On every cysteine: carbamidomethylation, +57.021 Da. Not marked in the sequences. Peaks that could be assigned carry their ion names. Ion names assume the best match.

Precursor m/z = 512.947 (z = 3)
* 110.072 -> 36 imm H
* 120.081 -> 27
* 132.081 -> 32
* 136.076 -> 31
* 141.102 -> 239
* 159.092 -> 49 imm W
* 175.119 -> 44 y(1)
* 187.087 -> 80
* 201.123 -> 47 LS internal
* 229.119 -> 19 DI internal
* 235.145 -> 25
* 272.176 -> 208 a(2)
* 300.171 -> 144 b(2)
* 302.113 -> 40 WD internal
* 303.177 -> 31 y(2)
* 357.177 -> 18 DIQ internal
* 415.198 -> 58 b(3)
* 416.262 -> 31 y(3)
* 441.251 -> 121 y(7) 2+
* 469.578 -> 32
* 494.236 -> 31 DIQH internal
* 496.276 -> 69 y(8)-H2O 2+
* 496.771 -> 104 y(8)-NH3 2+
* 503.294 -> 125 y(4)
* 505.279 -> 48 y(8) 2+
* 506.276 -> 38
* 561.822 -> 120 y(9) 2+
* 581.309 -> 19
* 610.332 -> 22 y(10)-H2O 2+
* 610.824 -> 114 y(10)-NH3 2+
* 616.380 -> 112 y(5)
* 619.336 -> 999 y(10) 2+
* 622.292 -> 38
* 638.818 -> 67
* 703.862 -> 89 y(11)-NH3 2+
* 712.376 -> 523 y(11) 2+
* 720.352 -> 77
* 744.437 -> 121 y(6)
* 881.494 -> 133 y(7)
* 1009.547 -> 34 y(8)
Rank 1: LWDIQHQLSIQR
Posterior probability: 99%
Mods: none
Formula: C69H109N21O19
Theoretical neutral mass: 1535.8209 Da
Bond coverage: 11 of 11
Neutral mass: 1535.819 Da

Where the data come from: The sample: run type: standard. Spectra were acquired by HCD fragmentation. Sample: chemically synthesised peptides.